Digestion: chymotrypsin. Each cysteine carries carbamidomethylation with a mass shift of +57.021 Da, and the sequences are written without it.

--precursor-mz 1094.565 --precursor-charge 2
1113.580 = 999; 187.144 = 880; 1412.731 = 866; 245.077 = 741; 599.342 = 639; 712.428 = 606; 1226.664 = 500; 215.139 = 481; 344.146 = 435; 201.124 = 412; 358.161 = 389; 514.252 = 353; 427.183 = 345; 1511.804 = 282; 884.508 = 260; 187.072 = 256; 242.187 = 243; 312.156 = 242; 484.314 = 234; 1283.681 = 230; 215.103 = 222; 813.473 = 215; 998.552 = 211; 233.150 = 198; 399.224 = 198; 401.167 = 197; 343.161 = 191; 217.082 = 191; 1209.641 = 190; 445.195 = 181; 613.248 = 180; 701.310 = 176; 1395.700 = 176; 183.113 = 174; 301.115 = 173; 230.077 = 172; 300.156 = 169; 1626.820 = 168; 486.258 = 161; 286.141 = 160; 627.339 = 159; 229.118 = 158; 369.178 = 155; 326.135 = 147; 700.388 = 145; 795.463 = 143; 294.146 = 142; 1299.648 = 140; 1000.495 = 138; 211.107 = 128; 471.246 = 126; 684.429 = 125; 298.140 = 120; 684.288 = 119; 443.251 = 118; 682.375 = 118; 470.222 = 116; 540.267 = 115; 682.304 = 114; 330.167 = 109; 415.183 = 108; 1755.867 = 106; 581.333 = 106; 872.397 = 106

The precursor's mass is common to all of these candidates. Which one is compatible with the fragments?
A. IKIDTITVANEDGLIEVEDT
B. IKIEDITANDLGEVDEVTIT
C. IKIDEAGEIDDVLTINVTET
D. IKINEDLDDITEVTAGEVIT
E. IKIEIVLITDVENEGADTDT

IKIEDITANDLGEVDEVTIT, listed as B.

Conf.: secure, 99%
Explained peaks: b10 (1113.580); b13 (1412.731); ED internal (245.077); b5 (599.342); b6 (712.428); b11 (1226.664); y2-H2O (215.139); EVD internal (344.146); VT internal (201.124); IED internal (358.161); b14 (1511.804); b8 (884.508); GE internal (187.072); b2 (242.187); DIT-H2O internal (312.156); b4 (484.314); b12 (1283.681); VD internal (215.103); b7 (813.473); b9 (998.552); y2 (233.150); LGEV internal (399.224); GEVD internal (401.167); NDL internal (343.161); ED-CO internal (217.082); b11-NH3 (1209.641); DEVT internal (445.195); b13-NH3 (1395.700); VT-H2O internal (183.113); AND internal (301.115); ND internal (230.077); LGE internal (300.156); b15 (1626.820); KIED internal (486.258); DLG internal (286.141); DI internal (229.118); EVD-H2O internal (326.135); b7-H2O (795.463); IEDI internal (471.246); a6 (684.429); EVTI internal (443.251); DIT internal (330.167); DLGE internal (415.183); b16 (1755.867); b5-H2O (581.333)